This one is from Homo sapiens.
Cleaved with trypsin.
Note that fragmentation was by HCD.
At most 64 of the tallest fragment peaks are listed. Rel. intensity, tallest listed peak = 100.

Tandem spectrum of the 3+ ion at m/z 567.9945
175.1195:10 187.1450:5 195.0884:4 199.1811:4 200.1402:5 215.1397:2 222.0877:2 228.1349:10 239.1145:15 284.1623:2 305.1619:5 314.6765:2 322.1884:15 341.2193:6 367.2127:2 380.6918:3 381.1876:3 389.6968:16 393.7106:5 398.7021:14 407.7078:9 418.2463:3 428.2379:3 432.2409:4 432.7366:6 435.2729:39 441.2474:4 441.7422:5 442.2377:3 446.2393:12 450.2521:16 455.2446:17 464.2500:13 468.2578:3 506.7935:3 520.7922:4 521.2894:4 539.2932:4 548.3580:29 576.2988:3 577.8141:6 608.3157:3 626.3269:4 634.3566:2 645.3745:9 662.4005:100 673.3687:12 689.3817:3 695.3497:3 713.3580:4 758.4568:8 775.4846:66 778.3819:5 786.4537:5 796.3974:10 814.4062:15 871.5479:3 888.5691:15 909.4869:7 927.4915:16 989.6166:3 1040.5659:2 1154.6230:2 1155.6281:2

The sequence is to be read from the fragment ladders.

Neutral precursor mass: 1700.962 Da, from m/z 567.9945 at charge 3+.

y ions: C-terminus first, starting mass water plus a proton (19.018):
y1 175.1195: +156.1017 = R
y2 322.1884: +147.0689 = F
y3 435.2729: +113.0845 = L/I
y4 548.3580: +113.0851 = L/I
y5 662.4005: +114.0425 = N
y6 775.4846: +113.0841 = L/I
y7 888.5691: +113.0845 = L/I
y8 989.6166: +101.0475 = T
The whole peptide (MH+) lies 712.35 above the last y ion, matching an open gap

b series, read from the N-terminus, starting from a proton (1.007):
b2 239.1145: +238.1072 = a gap that could be H + T
b3 367.2127: +128.0982 = K
b4 468.2578: +101.0451 = T
b5 539.2932: +71.0354 = A
b6 626.3269: +87.0337 = S
b7 713.3580: +87.0311 = S
b8 814.4062: +101.0482 = T
b9 927.4915: +113.0853 = L/I
b11 1154.6230: +227.1315 = a gap that could be A + R, or L/I + N, or Q + V

Putting the steps together: (238.1072 Da)KTASSTLLNLLFR. This is not a full sequence. Leu and Ile weigh the same, so both are written L.

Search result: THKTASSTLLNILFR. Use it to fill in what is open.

TH weighs 238.107, for the gap of 238.1072.
Peptide mass: 1700.957 Da (calculated).

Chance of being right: 0.99
Annotated peaks:
175.1195 → y1
322.1884 → y2
435.2729 → y3
548.3580 → y4
662.4005 → y5
775.4846 → y6
888.5691 → y7
989.6166 → y8
239.1145 → b2
367.2127 → b3
468.2578 → b4
539.2932 → b5
626.3269 → b6
713.3580 → b7
814.4062 → b8
407.7078 → b8++
927.4915 → b9
464.2500 → b9++
520.7922 → b10++
1154.6230 → b11
577.8141 → b11++
634.3566 → b12++
305.1619 → y2-NH3
418.2463 → y3-NH3
645.3745 → y5-NH3
758.4568 → y6-NH3
871.5479 → y7-NH3
450.2521 → b4-H2O
521.2894 → b5-H2O
608.3157 → b6-H2O
695.3497 → b7-H2O
796.3974 → b8-H2O
398.7021 → b8-H2O++
909.4869 → b9-H2O
455.2446 → b9-H2O++
187.1450 → internal-TL-CO
200.1402 → internal-LN-CO
215.1397 → internal-TL
228.1349 → internal-LN
341.2193 → internal-LLN
1155.6281 → b11 isotope